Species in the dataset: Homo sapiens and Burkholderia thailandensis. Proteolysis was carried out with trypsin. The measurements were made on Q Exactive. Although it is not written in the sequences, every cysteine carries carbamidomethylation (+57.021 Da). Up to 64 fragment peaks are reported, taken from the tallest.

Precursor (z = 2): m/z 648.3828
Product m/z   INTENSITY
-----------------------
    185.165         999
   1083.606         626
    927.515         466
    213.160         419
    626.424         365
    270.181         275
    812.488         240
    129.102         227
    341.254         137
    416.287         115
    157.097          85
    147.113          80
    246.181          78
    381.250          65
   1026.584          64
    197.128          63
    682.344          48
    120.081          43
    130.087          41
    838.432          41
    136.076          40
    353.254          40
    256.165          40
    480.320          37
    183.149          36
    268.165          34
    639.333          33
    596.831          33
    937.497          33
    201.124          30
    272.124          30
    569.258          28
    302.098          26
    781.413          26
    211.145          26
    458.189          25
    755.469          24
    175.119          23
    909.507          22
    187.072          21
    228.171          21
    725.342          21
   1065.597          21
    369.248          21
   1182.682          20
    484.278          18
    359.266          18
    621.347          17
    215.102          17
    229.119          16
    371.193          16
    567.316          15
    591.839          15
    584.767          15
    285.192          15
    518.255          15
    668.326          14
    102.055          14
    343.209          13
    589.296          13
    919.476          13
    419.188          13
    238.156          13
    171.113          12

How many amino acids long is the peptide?
It contains 13 residues.

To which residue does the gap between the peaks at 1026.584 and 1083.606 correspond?
Subtraction gives 57.022, which matches the residue mass of glycine (G) (57.021).

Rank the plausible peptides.
LVGVDGEPIGIVK
Confidence: very high

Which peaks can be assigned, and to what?
147.11: y(1), 246.18: y(2), 359.27: y(3), 416.29: y(4), 626.42: y(6), 755.47: y(7), 812.49: y(8), 927.52: y(9), 1026.58: y(10), 1083.61: y(11), 1182.68: y(12), 591.84: y(12)^2, 213.16: b(2), 270.18: b(3), 369.25: b(4), 484.28: b(5), 937.50: b(10), 129.10: y(1)-18, 130.09: y(1)-17, 228.17: y(2)-18, 341.25: y(3)-18, 909.51: y(9)-18, 1065.60: y(11)-18, 185.17: a(2), 157.10: internal VG, 171.11: internal IG, 183.15: internal PI-28, 187.07: internal GE, 211.15: internal PI, 215.10: internal VD, 256.17: internal VGV, 268.17: internal PIG, 272.12: internal GVD, 302.10: internal DGE, 371.19: internal VGVD, 381.25: internal PIGI, 480.32: internal PIGIV, 102.06: Imm-E

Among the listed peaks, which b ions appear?
b2, b3, b4, b5 and b10.